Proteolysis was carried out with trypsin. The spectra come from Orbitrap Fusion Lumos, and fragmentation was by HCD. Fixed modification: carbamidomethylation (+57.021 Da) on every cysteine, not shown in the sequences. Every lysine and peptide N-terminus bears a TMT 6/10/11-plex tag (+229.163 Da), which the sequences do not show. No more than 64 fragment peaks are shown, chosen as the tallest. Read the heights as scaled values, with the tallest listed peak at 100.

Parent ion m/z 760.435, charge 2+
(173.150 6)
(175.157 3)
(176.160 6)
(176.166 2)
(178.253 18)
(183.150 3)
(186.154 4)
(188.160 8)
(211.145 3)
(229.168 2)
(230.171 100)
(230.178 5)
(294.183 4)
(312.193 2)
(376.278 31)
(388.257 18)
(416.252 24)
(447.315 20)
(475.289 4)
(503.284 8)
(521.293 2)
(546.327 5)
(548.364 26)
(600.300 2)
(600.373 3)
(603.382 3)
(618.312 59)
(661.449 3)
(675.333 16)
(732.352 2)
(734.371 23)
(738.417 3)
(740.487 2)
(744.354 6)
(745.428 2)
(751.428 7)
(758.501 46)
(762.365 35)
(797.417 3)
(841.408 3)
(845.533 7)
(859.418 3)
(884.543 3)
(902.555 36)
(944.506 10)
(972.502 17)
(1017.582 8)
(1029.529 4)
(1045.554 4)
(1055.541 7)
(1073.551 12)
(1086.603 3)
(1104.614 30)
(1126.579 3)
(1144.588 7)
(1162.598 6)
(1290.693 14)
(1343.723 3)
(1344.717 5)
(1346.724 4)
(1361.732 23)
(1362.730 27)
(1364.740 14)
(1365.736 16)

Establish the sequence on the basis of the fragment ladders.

Precursor m/z = 760.435, charge = 2+, neutral mass = 1518.855 Da.

y series, reading in from the C-terminus, initial value water plus a proton (19.018):
y1 376.278: +357.260 = K(+229.16)
y2 447.315: +71.037 = A
y3 548.364: +101.049 = T
y4 661.449: +113.085 = L/I
y5 758.501: +97.052 = P
y6 845.533: +87.032 = S
y7 902.555: +57.022 = G
y8 1017.582: +115.027 = D
y9 1104.614: +87.032 = S
How far from the last y ion to MH+? 415.25 = W with the terminal +229.16

Start at 1.007 (a proton) and follow the b series from the N-terminus:
b1 416.252: +415.245 = W with the terminal +229.16
b2 503.284: +87.032 = S
b3 618.312: +115.028 = D
b4 675.333: +57.021 = G
b5 762.365: +87.032 = S
b6 859.418: +97.053 = P
b7 972.502: +113.084 = L/I
b8 1073.551: +101.049 = T
b9 1144.588: +71.037 = A
Subtracting water and the last b ion from MH+: 357.26 = K(+229.16)

It matches WSDGSPLTAK, which is 1518.845 Da by calculation. Caveat: nothing in these steps tells L from I.

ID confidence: 99%
Peak annotations:
183.15: internal PL-CO
211.15: internal PL
230.17: whole tag
294.18: internal PLT-H2O
312.19: internal PLT
376.28: y1
388.26: a1
416.25: b1
447.32: y2
475.29: a2
503.28: b2
548.36: y3
600.30: b3-H2O
618.31: b3
661.45: y4
675.33: b4
734.37: a5
740.49: y5-H2O
744.35: b5-H2O
751.43: p-H2O++
758.50: y5
762.37: b5
841.41: b6-H2O
845.53: y6
859.42: b6
884.54: y7-H2O
902.56: y7
944.51: a7
972.50: b7
1017.58: y8
1045.55: a8
1055.54: b8-H2O
1073.55: b8
1086.60: y9-H2O
1104.61: y9
1126.58: b9-H2O
1144.59: b9